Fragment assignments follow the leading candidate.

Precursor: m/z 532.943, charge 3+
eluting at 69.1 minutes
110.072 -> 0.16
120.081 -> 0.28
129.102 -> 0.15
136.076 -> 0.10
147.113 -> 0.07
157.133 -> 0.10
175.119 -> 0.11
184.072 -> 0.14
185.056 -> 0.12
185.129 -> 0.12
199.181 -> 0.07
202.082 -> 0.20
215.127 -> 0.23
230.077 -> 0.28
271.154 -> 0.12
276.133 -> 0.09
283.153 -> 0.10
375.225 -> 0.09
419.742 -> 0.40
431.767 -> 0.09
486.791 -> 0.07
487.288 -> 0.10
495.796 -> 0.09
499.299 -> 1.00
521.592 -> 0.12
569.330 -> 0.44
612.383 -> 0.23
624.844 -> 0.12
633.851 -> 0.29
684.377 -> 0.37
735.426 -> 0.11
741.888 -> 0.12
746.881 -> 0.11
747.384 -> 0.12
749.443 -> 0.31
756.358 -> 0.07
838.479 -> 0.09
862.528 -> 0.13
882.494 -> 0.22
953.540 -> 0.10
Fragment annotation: 175.119 y1, 499.299 y4, 612.383 y5, 749.443 y6, 375.225 y6++, 862.528 y7, 431.767 y7++, 495.796 y8++, 569.330 y9++, 633.851 y10++, 684.377 y11++, 741.888 y12++, 230.077 b2, 487.288 y8-NH3++, 624.844 y10-H2O++, 202.082 a2, 276.133 int(FQ), 110.072 imm H, 120.081 imm F
Peptide matches:
1) NDTEFQLHIPVQR (99%)
Modifications: none | Monoisotopic mass: 1595.8056 Da | Cleavages seen: 10 of 12 | Protein: Highly divergent homeobox (HDX, Q7Z353) | Stretches of unproven order: P10-Q12

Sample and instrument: Species: Homo sapiens. Sample conditions: strain: U2OS; treatment: hydroxyurea; time: 24 h; extract: His10-SUMO-2 conjugate purification (denaturing). Cleavage enzyme: trypsin. Peptides were fragmented with HCD.